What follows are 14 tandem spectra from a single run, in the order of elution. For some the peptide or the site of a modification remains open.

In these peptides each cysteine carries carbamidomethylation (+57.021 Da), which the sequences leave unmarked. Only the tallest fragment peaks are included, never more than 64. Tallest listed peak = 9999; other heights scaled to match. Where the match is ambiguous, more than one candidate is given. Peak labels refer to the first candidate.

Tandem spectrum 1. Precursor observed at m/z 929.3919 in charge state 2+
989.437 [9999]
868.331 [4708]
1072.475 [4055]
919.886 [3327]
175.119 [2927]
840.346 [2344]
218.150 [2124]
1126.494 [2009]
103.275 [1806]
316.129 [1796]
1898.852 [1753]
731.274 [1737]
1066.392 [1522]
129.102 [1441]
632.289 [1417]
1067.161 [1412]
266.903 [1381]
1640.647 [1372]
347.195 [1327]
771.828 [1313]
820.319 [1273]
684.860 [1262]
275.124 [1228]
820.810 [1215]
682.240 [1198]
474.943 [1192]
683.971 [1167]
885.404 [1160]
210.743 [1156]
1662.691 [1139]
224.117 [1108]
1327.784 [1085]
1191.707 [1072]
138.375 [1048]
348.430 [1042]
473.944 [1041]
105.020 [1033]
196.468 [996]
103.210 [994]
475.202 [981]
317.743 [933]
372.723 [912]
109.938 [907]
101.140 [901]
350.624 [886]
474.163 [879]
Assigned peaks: y2 (218.150) | y3 (347.195) | y9 (989.437) | y10 (1126.494) | y11++ (632.289) | b2 (316.129) | b5 (731.274) | b6 (868.331) | b13++ (820.319) | y1-H2O (129.102) | a6 (840.346) | p-H2O++ (919.886)
Candidates, best first:
- WEYDHHPEEGTEEAK via the M+1 peak: very likely, 90%
Molecular formula: C81H109N21O30

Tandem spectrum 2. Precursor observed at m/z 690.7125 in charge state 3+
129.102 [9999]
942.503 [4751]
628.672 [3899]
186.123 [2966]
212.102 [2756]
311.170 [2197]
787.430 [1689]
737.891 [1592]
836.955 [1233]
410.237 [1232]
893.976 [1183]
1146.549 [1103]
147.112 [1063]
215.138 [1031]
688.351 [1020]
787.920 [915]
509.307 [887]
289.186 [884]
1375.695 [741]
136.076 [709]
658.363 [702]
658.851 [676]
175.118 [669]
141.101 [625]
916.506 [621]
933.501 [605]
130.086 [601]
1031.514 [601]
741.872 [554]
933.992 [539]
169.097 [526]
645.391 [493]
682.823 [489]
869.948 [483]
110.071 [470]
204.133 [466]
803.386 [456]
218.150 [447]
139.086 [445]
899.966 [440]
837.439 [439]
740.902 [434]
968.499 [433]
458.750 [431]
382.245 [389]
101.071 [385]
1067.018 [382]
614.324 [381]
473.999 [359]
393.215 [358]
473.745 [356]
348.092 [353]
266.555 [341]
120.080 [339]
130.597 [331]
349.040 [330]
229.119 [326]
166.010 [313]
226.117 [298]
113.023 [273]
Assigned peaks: y1 (147.112) | y2 (218.150) | y3 (289.186) | y6 (645.391) | y9 (916.506) | y9++ (458.750) | y11 (1146.549) | y13 (1375.695) | y13++ (688.351) | y14++ (737.891) | y15++ (787.430) | y16++ (836.955) | y17++ (893.976) | y18++ (942.503) | y18+++ (628.672) | b2 (186.123) | y1-H2O (129.102) | y1-NH3 (130.086) | y18-H2O++ (933.501) | y18-NH3++ (933.992) | b2-NH3 (169.097) | internal PNV (311.170) | internal PNVV (410.237) | internal PNVVV (509.307)
Candidates, best first:
- GKPNVVVTKDDGVDKLDAAK via the M+1 peak: near certain, 99%
Molecular formula: C89H153N25O31

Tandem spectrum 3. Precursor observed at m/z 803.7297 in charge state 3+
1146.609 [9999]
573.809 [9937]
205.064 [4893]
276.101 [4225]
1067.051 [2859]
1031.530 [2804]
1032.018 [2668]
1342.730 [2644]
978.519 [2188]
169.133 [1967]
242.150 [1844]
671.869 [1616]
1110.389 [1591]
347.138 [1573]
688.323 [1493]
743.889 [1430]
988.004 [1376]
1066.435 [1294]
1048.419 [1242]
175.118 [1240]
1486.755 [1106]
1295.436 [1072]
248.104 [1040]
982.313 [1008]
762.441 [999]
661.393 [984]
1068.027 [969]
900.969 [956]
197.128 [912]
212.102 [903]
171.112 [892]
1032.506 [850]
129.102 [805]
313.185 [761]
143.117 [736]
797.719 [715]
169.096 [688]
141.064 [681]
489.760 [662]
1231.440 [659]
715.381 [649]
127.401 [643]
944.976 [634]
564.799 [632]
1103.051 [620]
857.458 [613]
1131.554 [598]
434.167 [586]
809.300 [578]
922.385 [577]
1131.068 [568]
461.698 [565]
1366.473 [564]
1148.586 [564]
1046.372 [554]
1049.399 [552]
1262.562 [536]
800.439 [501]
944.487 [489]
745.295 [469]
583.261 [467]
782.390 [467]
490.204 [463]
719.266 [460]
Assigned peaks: y6 (661.393) | y7 (762.441) | y9 (978.519) | y9++ (489.760) | y11 (1146.609) | y11++ (573.809) | y13 (1342.730) | y13++ (671.869) | y14++ (715.381) | y15++ (743.889) | y16++ (800.439) | y17++ (857.458) | y18++ (900.969) | y19++ (944.487) | y20++ (988.004) | y21++ (1031.530) | y22++ (1067.051) | y24++ (1131.068) | b2 (205.064) | b3 (276.101) | b4 (347.138) | b5 (434.167) | b9 (809.300) | b10 (922.385) | b12 (1066.435) | b14 (1262.562) | b24++ (1131.554) | y1-H2O (129.102) | y11-H2O++ (564.799) | b2-CH4SO (141.064) | b3-CH4SO (212.102) | b12-H2O (1048.419) | a3 (248.104) | p-NH3+++ (797.719) | internal LG-CO (143.117) | internal PA (169.096) | internal PV-CO (169.133) | internal LG (171.112) | internal PV (197.128)
Candidates, best first:
- M[+15.9949]GAASSSSNLGSPVPASETSASLRK via the M+1 peak: near certain, 99%
Molecular formula: C97H166N30O39S

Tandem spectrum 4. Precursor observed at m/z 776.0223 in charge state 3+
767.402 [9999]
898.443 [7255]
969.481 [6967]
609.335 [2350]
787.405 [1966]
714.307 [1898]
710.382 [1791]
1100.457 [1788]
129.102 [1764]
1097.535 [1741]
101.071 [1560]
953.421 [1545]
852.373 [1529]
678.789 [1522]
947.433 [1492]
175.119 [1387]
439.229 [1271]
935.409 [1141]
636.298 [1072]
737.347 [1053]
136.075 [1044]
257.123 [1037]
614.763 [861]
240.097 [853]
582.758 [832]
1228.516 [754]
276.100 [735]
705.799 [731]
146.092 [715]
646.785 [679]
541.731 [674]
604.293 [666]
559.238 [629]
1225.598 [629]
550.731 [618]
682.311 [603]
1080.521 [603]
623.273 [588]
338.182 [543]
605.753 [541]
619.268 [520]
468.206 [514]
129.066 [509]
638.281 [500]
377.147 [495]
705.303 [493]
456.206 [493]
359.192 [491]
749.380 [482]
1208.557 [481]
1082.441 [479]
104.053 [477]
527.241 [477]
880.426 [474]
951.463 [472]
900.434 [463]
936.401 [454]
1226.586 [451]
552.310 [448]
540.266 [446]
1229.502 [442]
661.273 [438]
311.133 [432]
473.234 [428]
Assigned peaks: y1 (175.119) | y2 (338.182) | y3 (439.229) | y4 (552.310) | y5 (609.335) | y6 (710.382) | y7 (767.402) | y8 (898.443) | y9 (969.481) | y10 (1097.535) | y11 (1225.598) | b3 (359.192) | b4 (473.234) | b5 (636.298) | b6 (737.347) | b7 (852.373) | b8 (953.421) | b9 (1100.457) | b9++ (550.731) | b10 (1228.516) | b10++ (614.763) | b11++ (678.789) | b12++ (714.307) | y8-H2O (880.426) | y9-H2O (951.463) | y10-NH3 (1080.521) | y10-H2O++ (540.266) | y11-H2O++ (604.293) | b4-NH3 (456.206) | b5-NH3 (619.268) | b8-H2O (935.409) | b8-NH3 (936.401) | b8-H2O++ (468.206) | b9-H2O (1082.441) | b9-H2O++ (541.731) | b10-H2O++ (605.753) | b12-H2O++ (705.303) | b12-NH3++ (705.799) | internal QQ (257.123) | internal M[+15.9949]Q (276.100) | internal TM[+15.9949]Q (377.147) | Q immonium (101.071) | M immonium (104.053) | Y immonium (136.075)
Candidates, best first:
- KTENYTDTM[+15.9949]QQAMGTGLTYR via the M+1 peak: near certain, 99%
Molecular formula: C96H153N27O36S2

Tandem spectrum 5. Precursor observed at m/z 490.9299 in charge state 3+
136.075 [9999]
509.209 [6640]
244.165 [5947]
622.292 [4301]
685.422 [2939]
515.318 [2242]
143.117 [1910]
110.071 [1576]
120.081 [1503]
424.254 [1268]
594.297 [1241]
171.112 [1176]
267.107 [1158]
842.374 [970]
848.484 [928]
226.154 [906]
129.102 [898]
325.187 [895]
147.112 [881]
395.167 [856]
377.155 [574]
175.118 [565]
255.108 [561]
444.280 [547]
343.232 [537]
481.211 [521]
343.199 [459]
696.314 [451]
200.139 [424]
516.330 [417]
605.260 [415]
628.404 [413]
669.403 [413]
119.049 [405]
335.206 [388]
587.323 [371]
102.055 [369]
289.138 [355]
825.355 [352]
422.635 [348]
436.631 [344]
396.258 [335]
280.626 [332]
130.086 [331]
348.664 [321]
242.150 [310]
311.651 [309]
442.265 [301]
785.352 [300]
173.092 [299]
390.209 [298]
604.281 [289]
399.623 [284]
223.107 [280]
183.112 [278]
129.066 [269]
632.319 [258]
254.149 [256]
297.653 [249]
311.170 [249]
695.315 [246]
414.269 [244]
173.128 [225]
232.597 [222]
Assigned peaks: y1 (147.112) | y2 (244.165) | y3 (343.232) | y4 (444.280) | y5 (515.318) | y6 (628.404) | y7 (685.422) | y8 (848.484) | b2 (267.107) | b3 (395.167) | b4 (509.209) | b4++ (255.108) | b5 (622.292) | b5++ (311.651) | b6 (785.352) | b7 (842.374) | y1-H2O (129.102) | y1-NH3 (130.086) | y2-H2O (226.154) | b3-H2O (377.155) | b5-H2O (604.281) | b5-NH3 (605.260) | b7-NH3 (825.355) | a4 (481.211) | a5 (594.297) | internal GI-CO (143.117) | internal GI (171.112) | internal AT (173.092) | internal GIA (242.150) | internal GIAT (343.199) | E immonium (102.055) | H immonium (110.071) | Y immonium (136.075)
Candidates, best first:
- HEQNLYGIATVPK via the M+1 peak: near certain, 99%
Molecular formula: C66H104N18O20

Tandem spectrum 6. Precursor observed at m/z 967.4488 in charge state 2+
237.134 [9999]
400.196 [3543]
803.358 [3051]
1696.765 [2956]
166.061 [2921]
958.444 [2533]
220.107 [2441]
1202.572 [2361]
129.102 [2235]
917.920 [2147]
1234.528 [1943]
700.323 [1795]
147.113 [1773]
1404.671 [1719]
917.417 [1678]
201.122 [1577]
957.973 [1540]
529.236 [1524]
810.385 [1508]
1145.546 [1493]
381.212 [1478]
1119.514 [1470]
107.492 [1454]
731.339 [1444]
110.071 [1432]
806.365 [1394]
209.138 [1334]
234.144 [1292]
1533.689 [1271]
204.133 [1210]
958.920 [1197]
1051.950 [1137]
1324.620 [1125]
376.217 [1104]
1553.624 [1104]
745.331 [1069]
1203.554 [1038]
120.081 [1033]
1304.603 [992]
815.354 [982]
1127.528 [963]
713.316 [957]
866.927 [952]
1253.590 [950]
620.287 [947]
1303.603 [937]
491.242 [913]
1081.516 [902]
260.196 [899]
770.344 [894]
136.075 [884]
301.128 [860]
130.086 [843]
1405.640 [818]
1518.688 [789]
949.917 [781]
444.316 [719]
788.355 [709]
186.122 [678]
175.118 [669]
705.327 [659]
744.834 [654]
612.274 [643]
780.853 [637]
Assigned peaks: y1 (147.113) | y2 (204.133) | y4 (376.217) | y5 (491.242) | y6 (620.287) | y7 (806.365) | y10 (1145.546) | y11 (1202.572) | y12 (1303.603) | y13 (1404.671) | y14 (1533.689) | y15 (1696.765) | y16++ (917.417) | b2 (237.134) | b3 (400.196) | b4 (529.236) | b6 (731.339) | b7 (788.355) | b10 (1127.528) | y1-H2O (129.102) | y1-NH3 (130.086) | y2-H2O (186.122) | b5-H2O (612.274) | b6-H2O (713.316) | b7-H2O (770.344) | a2 (209.138) | p-NH3++ (958.444) | internal HY (301.128) | H immonium (110.071) | Y immonium (136.075) | y16++ iso1 (917.920) | y12 iso1 (1304.603)
Candidates, best first:
- VHYETTGPEIWEDTAGK via the M+1 peak: very likely, 90%
Molecular formula: C86H125N21O30

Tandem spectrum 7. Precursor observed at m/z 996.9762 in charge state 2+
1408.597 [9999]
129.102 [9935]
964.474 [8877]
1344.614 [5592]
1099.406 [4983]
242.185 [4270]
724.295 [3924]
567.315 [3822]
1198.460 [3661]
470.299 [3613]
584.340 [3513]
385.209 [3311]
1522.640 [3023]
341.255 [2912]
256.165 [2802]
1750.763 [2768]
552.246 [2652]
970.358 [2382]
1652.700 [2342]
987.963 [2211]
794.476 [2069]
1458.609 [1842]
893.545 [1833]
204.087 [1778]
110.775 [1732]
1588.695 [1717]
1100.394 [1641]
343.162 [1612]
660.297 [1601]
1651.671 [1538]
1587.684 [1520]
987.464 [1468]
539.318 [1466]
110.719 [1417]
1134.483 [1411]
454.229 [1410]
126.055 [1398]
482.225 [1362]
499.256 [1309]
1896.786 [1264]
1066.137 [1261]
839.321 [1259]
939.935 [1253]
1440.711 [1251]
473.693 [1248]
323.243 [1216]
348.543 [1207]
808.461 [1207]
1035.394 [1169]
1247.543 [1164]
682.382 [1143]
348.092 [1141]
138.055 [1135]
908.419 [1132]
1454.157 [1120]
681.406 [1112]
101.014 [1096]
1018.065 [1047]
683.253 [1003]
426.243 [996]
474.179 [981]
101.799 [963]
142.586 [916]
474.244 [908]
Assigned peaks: y4 (552.246) | y6 (724.295) | y7 (839.321) | y8 (970.358) | y9 (1099.406) | y10 (1198.460) | y12 (1408.597) | y13 (1522.640) | y14 (1651.671) | y15 (1750.763) | y16++ (939.935) | b2 (242.185) | b3 (341.255) | b4 (470.299) | b5 (584.340) | b7 (794.476) | b8 (893.545) | b13 (1440.711) | y6-CH4SO (660.297) | y12-CH4SO (1344.614) | b3-H2O (323.243) | b5-NH3 (567.315) | p-CH4SO++ (964.474) | p-H2O++ (987.464) | p-NH3++ (987.963) | internal VEN (343.162) | internal ENPI (454.229)
Candidates, best first:
- IKVENPIVEMDGDEM[+15.9949]TR via the M+1 peak: near certain, 99%
Molecular formula: C82H138N22O31S2

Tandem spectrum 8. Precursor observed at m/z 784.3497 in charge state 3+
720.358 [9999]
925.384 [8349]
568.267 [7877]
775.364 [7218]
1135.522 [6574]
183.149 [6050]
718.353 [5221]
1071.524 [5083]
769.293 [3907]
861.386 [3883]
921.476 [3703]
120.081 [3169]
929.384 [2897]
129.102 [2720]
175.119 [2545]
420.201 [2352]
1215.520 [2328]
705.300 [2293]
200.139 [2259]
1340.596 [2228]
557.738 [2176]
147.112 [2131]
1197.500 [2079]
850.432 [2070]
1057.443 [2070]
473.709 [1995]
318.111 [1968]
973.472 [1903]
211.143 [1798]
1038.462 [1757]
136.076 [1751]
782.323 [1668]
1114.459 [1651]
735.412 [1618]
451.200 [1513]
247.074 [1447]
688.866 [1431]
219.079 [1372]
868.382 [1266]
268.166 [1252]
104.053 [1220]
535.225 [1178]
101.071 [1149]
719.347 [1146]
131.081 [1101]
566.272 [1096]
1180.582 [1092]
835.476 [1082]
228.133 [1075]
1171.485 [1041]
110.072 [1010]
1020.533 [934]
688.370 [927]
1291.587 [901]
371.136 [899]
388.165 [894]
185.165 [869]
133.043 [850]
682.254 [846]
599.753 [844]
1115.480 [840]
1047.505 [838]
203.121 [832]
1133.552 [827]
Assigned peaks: y1 (175.119) | y3 (420.201) | y4 (535.225) | y5 (682.254) | y6 (769.293) | y8 (925.384) | y9 (1038.462) | y10 (1135.522) | y10++ (568.267) | b2 (247.074) | b3 (318.111) | b8 (782.323) | b9 (929.384) | b10 (1057.443) | b11 (1114.459) | b11++ (557.738) | b12 (1215.520) | y6-CH4SO (705.300) | y10-CH4SO (1071.524) | y16-H2O++ (861.386) | b12-H2O (1197.500) | b12-NH3++ (599.753) | a2 (219.079) | internal PI-CO (183.149) | internal PI (211.143) | internal PIG (268.166) | Q immonium (101.071) | M immonium (104.053) | H immonium (110.072) | F immonium (120.081)
Candidates, best first:
- DMAVHGGNFQGTPIGVSM[+15.9949]DNMR via the M+1 peak: near certain, 99%
Molecular formula: C96H152N30O33S3

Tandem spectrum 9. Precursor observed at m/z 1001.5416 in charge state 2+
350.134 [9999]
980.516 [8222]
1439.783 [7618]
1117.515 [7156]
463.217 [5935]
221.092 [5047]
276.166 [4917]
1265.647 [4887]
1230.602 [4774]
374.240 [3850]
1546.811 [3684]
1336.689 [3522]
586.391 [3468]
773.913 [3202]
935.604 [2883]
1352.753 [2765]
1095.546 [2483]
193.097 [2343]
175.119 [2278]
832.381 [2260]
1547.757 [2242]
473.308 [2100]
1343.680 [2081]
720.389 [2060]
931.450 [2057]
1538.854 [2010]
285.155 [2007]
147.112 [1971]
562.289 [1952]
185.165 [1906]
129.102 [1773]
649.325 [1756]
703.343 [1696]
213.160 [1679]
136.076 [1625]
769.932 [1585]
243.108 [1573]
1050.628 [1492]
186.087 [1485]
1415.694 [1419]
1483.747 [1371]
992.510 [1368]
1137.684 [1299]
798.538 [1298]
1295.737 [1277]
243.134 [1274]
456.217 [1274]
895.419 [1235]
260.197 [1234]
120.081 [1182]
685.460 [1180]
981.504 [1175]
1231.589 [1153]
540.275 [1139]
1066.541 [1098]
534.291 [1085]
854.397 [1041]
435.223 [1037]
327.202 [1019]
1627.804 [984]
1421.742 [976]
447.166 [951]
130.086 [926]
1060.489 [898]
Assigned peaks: y1 (147.112) | y2 (260.197) | y3 (374.240) | y4 (473.308) | y5 (586.391) | y6 (685.460) | y7 (798.538) | y8 (935.604) | y9 (1050.628) | y12 (1295.737) | y13 (1352.753) | y14 (1439.783) | y14++ (720.389) | y15 (1538.854) | y15++ (769.932) | b2 (221.092) | b3 (350.134) | b4 (463.217) | b5 (562.289) | b6 (649.325) | y1-H2O (129.102) | y1-NH3 (130.086) | a2 (193.097) | a4 (435.223) | a5 (534.291) | internal LV-CO (185.165) | internal LV (213.160) | internal EL (243.134) | internal LVN (327.202) | Y immonium (136.076)
Candidates, best first:
- GYELVSGGTSN[+0.9840]HLVLVNLK via the M+1 peak: very likely, 90%
Molecular formula: C89H145N23O29

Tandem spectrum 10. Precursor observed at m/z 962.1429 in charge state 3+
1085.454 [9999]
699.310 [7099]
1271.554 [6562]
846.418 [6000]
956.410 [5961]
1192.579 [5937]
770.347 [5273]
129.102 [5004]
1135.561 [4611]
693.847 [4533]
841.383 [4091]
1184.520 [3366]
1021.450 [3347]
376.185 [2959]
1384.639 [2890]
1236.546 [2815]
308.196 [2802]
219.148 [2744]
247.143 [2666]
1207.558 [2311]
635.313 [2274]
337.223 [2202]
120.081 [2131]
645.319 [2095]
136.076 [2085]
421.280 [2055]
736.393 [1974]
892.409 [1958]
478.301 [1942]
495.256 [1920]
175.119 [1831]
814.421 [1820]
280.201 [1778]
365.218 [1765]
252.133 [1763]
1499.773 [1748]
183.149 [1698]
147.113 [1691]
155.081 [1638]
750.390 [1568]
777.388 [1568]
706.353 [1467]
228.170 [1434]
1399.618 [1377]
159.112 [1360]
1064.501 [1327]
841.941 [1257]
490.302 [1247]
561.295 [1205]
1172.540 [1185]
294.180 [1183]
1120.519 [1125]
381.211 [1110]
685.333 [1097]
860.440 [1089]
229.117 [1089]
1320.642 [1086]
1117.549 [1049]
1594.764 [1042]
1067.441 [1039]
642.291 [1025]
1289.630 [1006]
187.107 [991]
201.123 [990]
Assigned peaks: y1 (147.113) | y2 (294.180) | y3 (381.211) | y4 (495.256) | y5 (642.291) | y6 (699.310) | y7 (770.347) | y8 (841.383) | y9 (956.410) | y10 (1085.454) | y11 (1184.520) | y12 (1271.554) | y13 (1384.639) | y15 (1594.764) | y16++ (846.418) | b2 (228.170) | b10 (1135.561) | b11 (1192.579) | b12 (1289.630) | b12++ (645.319) | b13++ (693.847) | b14 (1499.773) | b14++ (750.390) | y1-H2O (129.102) | y6-CH4SO (635.313) | y7-CH4SO (706.353) | y8-CH4SO (777.388) | y9-CH4SO (892.409) | y10-CH4SO (1021.450) | y10-H2O (1067.441) | y11-CH4SO (1120.519) | y12-CH4SO (1207.558) | y13-CH4SO (1320.642) | y16-CH4SO++ (814.421) | b10-H2O (1117.549) | b13-NH3++ (685.333) | b16-NH3++ (841.941) | internal GP (155.081) | internal SV-CO (159.112) | internal SV (187.107) | internal LS (201.123) | internal VE (229.117) | internal GPP (252.133) | internal PPI (308.196) | internal LGPP (365.218) | internal PPIL (421.280) | F immonium (120.081) | Y immonium (136.076)
Candidates, best first:
- VKVDYDNSTLGPPILSVEDAAGM[+15.9949]NSFK via the M+1 peak: near certain, 99%
Molecular formula: C126H199N31O44S

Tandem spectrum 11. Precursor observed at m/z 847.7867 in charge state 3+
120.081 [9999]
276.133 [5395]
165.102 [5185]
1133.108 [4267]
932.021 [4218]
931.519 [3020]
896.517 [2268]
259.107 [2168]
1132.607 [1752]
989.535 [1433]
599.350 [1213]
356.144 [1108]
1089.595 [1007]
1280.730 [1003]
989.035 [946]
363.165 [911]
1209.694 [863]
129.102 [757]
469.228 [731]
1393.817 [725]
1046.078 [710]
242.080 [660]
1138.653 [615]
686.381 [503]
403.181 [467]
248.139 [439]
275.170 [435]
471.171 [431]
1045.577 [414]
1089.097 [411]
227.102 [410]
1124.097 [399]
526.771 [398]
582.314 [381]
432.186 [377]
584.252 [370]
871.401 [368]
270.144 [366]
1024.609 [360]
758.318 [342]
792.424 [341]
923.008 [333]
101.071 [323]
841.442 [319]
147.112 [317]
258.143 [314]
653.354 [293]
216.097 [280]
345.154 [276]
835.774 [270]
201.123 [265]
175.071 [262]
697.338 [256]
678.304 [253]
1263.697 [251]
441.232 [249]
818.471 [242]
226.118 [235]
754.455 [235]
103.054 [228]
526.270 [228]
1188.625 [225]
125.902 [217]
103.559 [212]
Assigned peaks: y1 (147.112) | y2 (275.170) | y5 (599.350) | y6 (686.381) | y8 (896.517) | y9 (1024.609) | y10 (1138.653) | y11 (1209.694) | y12 (1280.730) | y13 (1393.817) | y15++ (818.471) | y17++ (931.519) | y18++ (989.035) | y19++ (1045.577) | y20++ (1089.097) | y21++ (1132.607) | b2 (276.133) | b3 (363.165) | b6 (678.304) | y1-H2O (129.102) | y2-NH3 (258.143) | y12-NH3 (1263.697) | y17-NH3++ (923.008) | b2-NH3 (259.107) | b3-H2O (345.154) | b4-H2O (432.186) | a2 (248.139) | p-NH3+++ (841.442) | internal SS (175.071) | internal SL (201.123) | internal QS (216.097) | internal PE (227.102) | internal PEE (356.144) | internal SSLD (403.181) | internal PEEI (469.228) | internal DPEE (471.171) | internal PEEIL (582.314) | Q immonium (101.071) | F immonium (120.081) | y17++ iso1 (932.021) | y18++ iso1 (989.535) | y19++ iso1 (1046.078) | y20++ iso1 (1089.595) | y21++ iso1 (1133.108)
Candidates, best first:
- FQSSLDPEEILAANKPLSPNLQK via the M+2 peak: near certain, 99%
Molecular formula: C113H183N29O37

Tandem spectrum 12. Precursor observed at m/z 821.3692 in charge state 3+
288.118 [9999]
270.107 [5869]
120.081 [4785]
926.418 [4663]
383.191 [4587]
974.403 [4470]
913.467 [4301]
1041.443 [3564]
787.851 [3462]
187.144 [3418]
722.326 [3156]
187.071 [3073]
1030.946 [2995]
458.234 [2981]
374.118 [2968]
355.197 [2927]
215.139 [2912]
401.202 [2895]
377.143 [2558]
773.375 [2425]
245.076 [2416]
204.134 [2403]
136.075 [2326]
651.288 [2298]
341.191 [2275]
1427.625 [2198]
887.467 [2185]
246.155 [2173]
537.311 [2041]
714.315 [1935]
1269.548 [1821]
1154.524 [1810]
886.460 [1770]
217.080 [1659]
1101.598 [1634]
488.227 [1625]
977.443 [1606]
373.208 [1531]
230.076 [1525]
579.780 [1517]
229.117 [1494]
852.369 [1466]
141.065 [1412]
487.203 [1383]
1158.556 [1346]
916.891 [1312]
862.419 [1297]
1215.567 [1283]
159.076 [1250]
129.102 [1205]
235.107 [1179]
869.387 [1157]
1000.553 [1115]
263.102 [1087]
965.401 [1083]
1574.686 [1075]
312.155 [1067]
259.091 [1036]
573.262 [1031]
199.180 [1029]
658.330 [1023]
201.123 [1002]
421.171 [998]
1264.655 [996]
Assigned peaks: y2 (204.134) | y3 (341.191) | y4 (488.227) | y5 (651.288) | y6 (722.326) | y7 (869.387) | y8 (926.418) | y9 (1041.443) | y10 (1154.524) | y11 (1269.548) | y13 (1427.625) | y13++ (714.315) | y14 (1574.686) | y14++ (787.851) | y15++ (852.369) | y16++ (916.891) | y17++ (974.403) | y18++ (1030.946) | b2 (187.071) | b3 (288.118) | b4 (401.202) | y1-H2O (129.102) | y6-CH4SO (658.330) | y8-CH4SO (862.419) | y9-CH4SO (977.443) | y17-H2O++ (965.401) | b3-H2O (270.107) | b4-H2O (383.191) | a2 (159.076) | a4 (373.208) | internal TL-CO (187.144) | internal LD-CO (201.123) | internal TL (215.139) | internal DT (217.080) | internal LD (229.117) | internal AY (235.107) | internal DE (245.076) | internal EE (259.091) | internal DEE (374.118) | internal FGTD (421.171) | internal LDEE (487.203) | F immonium (120.081) | Y immonium (136.075)
Candidates, best first:
- ADTLLDEEFGTDLDGFAYM[+15.9949]HGK via the M+1 peak: near certain, 99%
Molecular formula: C108H157N25O39S

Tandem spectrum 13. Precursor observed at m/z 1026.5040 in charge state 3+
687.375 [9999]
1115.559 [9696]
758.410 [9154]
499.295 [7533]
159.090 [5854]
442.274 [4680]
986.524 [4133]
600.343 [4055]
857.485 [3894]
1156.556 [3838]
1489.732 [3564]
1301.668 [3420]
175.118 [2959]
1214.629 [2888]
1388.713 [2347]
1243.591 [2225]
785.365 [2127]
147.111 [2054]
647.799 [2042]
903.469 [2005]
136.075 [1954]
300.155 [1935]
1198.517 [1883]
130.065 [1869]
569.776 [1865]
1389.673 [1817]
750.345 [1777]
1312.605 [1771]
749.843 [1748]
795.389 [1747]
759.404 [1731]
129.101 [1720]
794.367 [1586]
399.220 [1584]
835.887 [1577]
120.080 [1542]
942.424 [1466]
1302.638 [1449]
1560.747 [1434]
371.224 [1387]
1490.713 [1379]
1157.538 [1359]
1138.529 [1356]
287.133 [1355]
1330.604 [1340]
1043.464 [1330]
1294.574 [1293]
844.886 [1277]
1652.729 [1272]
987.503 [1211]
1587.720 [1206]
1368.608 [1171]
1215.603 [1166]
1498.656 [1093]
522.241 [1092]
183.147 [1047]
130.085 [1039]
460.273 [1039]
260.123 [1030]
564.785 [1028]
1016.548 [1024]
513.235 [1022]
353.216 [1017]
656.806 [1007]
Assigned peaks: y1 (175.118) | y4 (442.274) | y5 (499.295) | y6 (600.343) | y7 (687.375) | y8 (758.410) | y9 (857.485) | y10 (986.524) | y11 (1115.559) | y12 (1214.629) | y13 (1301.668) | y14 (1388.713) | y15 (1489.732) | y16 (1560.747) | b8 (795.389) | b9 (942.424) | b10 (1043.464) | b10++ (522.241) | b11 (1156.556) | b12 (1243.591) | b13 (1330.604) | b15 (1587.720) | b15++ (794.367) | b16++ (844.886) | b10-H2O++ (513.235) | b11-H2O (1138.529) | b11-H2O++ (569.776) | b13-H2O (1312.605) | b13-H2O++ (656.806) | b14-H2O++ (749.843) | b15-H2O++ (785.365) | b16-H2O++ (835.887) | a12 (1215.603) | internal ATS (260.123) | internal EVA (300.155) | W immonium (159.090) | b14-H2O++ iso1 (750.345)
Candidates, best first:
- AVASHDTIM[+15.9949]TLSSWATSSVEEVASTGPGIR via the M+1 peak: near certain, 98%
Molecular formula: C130H210N36O48S

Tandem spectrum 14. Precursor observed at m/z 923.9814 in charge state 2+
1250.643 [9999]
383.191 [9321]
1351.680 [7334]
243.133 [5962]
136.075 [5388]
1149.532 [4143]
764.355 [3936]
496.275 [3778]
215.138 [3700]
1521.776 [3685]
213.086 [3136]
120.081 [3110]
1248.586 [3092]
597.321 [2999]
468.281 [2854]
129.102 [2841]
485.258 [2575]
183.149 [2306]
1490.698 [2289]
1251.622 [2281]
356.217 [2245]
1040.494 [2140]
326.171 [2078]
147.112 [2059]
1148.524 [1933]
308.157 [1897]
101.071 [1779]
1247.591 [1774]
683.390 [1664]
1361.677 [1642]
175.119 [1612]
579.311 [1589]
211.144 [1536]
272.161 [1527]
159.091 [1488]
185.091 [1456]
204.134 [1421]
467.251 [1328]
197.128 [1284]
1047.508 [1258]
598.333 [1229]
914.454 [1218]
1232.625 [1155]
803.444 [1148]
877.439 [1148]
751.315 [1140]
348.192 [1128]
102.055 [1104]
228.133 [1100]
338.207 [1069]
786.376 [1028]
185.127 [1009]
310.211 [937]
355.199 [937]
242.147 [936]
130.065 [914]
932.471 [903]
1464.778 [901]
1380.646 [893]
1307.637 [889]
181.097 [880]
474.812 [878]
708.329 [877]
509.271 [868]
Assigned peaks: y1 (147.112) | y2 (204.134) | y7 (764.355) | y8 (877.439) | y9 (1040.494) | y11 (1250.643) | y12 (1351.680) | y13 (1464.778) | y14 (1521.776) | b2 (213.086) | b3 (326.171) | b4 (383.191) | b5 (496.275) | b6 (597.321) | y1-H2O (129.102) | y11-H2O (1232.625) | b3-H2O (308.157) | b6-H2O (579.311) | a2 (185.091) | a4 (355.199) | a5 (468.281) | internal PI-CO (183.149) | internal IT-H2O (197.128) | internal PI (211.144) | internal IT (215.138) | internal GIT (272.161) | Y immonium (136.075) | W immonium (159.091)
Candidates, best first:
- DPIGITPLYIGW[+31.9898]GLDGK: likely, 80%

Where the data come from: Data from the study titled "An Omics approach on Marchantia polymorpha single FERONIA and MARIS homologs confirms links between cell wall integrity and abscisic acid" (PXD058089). organism=Marchantia polymorpha. The peptides result from digestion with trypsin. Tandem mass spectra were obtained on Q Exactive Plus by means of HCD fragmentation.